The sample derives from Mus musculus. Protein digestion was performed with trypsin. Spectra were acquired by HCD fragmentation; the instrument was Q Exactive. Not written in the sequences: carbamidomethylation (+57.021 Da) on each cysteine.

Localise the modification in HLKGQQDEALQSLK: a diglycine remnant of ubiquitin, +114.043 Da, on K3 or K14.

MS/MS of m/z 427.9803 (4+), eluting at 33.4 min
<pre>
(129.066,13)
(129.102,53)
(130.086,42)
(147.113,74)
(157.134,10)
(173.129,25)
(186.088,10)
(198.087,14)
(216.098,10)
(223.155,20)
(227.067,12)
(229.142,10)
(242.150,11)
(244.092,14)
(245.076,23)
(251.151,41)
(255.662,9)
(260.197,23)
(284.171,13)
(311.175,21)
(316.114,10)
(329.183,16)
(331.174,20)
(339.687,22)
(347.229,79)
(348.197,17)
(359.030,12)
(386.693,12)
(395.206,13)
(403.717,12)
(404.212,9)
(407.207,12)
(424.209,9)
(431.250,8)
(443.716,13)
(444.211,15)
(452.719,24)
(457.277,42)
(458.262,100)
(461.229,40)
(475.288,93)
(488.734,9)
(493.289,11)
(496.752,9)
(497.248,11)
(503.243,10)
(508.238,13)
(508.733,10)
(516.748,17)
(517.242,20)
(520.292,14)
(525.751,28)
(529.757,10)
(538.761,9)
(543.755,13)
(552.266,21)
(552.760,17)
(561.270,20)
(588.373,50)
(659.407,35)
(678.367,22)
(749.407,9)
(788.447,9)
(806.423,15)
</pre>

The evidence from y1 at 147.113, y3 at 347.229 and y4 at 475.288 fits K3 and not K14. K3 is the site: HLK(gg)GQQDEALQSLK.

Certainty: almost certain, 99%
Assigned peaks:
147.11,y1
260.20,y2
347.23,y3
475.29,y4
588.37,y5
659.41,y6
788.45,y7
251.15,b2
493.29,b3
678.37,b5
339.69,b5++
806.42,b6
403.72,b6++
461.23,b7++
525.75,b8++
561.27,b9++
129.10,y1-H2O
130.09,y1-NH3
457.28,y4-H2O
458.26,y4-NH3
229.14,y4-H2O++
331.17,b5-NH3++
395.21,b6-NH3++
452.72,b7-NH3++
516.75,b8-H2O++
517.24,b8-NH3++
552.27,b9-H2O++
552.76,b9-NH3++
223.16,a2
186.09,int. GQ
198.09,int. QS-H2O
216.10,int. QS
227.07,int. DE-H2O
242.15,int. LQ
244.09,int. QD
245.08,int. DE
316.11,int. DEA
329.18,int. LQS